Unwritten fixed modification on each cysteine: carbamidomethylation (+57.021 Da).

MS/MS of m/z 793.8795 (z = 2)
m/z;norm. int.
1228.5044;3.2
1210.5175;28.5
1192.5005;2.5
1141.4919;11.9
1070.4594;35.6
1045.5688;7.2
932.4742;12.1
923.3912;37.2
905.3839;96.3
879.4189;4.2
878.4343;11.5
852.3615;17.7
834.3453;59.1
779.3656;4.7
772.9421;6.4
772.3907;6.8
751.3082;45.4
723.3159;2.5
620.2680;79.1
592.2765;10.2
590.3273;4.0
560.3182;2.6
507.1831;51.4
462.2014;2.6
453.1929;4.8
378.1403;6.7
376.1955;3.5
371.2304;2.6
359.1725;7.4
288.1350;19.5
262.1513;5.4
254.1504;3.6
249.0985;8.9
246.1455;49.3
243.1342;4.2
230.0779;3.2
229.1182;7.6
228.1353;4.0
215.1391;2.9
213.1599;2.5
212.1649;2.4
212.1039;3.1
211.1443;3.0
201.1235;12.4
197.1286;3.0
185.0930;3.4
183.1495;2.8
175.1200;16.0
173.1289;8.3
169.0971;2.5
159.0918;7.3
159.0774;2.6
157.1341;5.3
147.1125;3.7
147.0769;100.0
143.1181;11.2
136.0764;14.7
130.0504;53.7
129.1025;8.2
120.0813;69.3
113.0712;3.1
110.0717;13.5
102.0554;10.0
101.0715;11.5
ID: (pyro)-QHEEIMTAFASLVQ 0.99
Modified residues: cyclisation to pyroglutamate on the N-terminus
Precursor error: -0.1 ppm
Cleavages seen: 11 of 13
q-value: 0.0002
Protein's organism: Trypanosoma brucei
Order not shown by the fragments: Q1-H2, S11-L12
Marked peaks: 147.0769 -> y1, 905.3839 -> b8-H2O, 620.2680 -> b5, 120.0813 -> immonium F, 834.3453 -> b7-H2O, 130.0504 -> y1-NH3, 507.1831 -> b4, 246.1455 -> y2, 751.3082 -> b6, 923.3912 -> b8, 1070.4594 -> b9, 1210.5175 -> b11-H2O, 852.3615 -> b7, 110.0717 -> immonium H, 201.1235 -> internal SL, 1141.4919 -> b10, 101.0715 -> immonium Q, 592.2765 -> a5, 102.0554 -> immonium E, 249.0985 -> b2, 173.1289 -> internal SL-CO, 229.1182 -> y2-NH3, 378.1403 -> b3, 453.1929 -> b8-H2O++, 243.1342 -> internal EI, 228.1353 -> y2-H2O, 215.1391 -> internal EI-CO, 462.2014 -> b8++, 371.2304 -> internal ASLV, 159.0774 -> internal AS, 213.1599 -> internal LV, 723.3159 -> a6

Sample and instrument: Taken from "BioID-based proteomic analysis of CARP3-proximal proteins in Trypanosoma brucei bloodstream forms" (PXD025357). The sample was obtained from Trypanosoma brucei. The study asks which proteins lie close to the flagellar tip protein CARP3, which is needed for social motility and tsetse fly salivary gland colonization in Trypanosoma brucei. Sample conditions: material: cells; time: bloodstream form. Proteins were proteolysed with trypsin. MS instrument: Q Exactive. These are deconvoluted peaks, so an ion of higher charge, the precursor included, can appear at its 1+ m/z.